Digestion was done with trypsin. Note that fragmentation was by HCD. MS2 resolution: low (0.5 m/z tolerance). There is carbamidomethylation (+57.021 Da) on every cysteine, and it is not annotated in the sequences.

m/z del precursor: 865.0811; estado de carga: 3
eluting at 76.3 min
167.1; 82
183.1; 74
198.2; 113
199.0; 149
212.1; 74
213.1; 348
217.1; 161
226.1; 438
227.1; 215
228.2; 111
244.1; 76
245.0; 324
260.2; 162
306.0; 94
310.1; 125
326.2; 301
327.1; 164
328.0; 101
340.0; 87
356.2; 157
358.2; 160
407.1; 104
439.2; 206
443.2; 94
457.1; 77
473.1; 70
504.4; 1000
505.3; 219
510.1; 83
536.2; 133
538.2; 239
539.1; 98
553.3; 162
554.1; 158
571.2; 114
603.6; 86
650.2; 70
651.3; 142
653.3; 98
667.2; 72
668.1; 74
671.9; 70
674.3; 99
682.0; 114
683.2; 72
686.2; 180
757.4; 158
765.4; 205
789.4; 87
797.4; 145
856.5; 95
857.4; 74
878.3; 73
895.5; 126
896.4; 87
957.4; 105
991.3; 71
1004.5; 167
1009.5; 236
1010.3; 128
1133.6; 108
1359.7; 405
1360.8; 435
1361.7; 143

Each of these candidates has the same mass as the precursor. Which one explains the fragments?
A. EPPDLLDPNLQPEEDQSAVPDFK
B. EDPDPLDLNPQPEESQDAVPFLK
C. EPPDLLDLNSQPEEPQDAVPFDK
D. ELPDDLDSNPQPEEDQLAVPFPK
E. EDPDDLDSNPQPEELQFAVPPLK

EDPDPLDLNPQPEESQDAVPFLK, labeled B. Matched b and y ions by option: 4 for A, 15 for B, 3 for C, 4 for D and 6 for E.

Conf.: very strong, 99%
Labelled peaks: a_2 217.1; b_2 245.0; y_2 260.2; y_3 407.1; b_4-H2O 439.2; b_4 457.1; y_4 504.4; y_4 13C 505.3; b_5-H2O 536.2; b_6 667.2; y_7 789.4; b_8 895.5; b_8 13C 896.4; b_9-H2O 991.3; y_9 1004.5; b_9 1009.5; b_9 13C 1010.3; y_10 1133.6; y_12 1359.7